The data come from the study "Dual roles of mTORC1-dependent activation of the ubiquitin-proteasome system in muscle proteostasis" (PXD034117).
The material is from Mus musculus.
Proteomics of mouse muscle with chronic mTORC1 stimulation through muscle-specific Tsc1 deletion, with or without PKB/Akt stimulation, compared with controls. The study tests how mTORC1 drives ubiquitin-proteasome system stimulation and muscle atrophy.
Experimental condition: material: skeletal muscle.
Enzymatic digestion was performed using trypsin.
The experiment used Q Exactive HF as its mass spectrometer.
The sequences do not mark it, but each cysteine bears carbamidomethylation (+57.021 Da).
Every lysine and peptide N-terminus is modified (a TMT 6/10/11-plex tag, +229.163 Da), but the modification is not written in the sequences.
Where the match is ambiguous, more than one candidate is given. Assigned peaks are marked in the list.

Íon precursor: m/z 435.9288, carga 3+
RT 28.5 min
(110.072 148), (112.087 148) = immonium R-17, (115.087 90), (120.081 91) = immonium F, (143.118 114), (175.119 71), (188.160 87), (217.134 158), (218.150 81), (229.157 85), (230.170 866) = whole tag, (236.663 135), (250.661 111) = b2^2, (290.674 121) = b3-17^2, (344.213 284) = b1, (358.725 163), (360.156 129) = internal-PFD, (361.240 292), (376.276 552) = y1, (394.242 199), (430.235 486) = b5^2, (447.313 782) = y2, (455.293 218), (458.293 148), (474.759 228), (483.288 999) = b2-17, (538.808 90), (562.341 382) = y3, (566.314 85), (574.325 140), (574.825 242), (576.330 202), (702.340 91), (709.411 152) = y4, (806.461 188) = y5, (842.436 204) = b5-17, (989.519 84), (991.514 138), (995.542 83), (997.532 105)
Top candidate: NRPFDAK (confidence 99%)
Modified residues: only the fixed ones; Calculated monoisotopic mass: 1304.7607 Da; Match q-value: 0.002; Protein: Myosin-2 (Myh2, G3UW82); Position in protein: 29-35; Observed mass: 1304.765 Da; Order taken from the database: none